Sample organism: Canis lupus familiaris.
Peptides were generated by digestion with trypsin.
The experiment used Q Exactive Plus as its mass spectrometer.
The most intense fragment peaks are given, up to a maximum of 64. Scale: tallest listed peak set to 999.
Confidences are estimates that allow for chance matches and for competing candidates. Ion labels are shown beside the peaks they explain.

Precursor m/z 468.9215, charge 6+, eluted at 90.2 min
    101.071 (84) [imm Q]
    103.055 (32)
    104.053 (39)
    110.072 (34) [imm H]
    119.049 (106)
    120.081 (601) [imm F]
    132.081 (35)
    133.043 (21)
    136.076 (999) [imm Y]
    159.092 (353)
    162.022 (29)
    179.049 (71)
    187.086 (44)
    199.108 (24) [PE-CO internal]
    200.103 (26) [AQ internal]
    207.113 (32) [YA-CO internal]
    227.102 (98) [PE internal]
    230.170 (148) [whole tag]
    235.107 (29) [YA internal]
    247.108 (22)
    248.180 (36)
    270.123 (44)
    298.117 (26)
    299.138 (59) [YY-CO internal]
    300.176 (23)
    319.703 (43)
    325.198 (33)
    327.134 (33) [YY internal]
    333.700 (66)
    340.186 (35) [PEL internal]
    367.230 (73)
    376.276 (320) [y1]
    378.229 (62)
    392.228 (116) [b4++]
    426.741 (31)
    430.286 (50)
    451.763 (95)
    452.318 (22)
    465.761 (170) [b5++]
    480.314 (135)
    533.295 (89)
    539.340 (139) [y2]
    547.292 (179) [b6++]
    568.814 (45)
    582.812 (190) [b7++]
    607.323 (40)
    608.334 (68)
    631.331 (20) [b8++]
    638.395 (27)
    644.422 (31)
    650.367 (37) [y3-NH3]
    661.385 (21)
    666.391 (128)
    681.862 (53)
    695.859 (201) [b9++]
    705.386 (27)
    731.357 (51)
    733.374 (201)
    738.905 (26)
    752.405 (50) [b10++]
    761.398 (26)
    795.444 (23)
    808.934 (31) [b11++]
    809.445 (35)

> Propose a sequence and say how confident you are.
  [TMT6plex]-RHPYFYAPELLYYAQQYK[TMT6plex] | 98%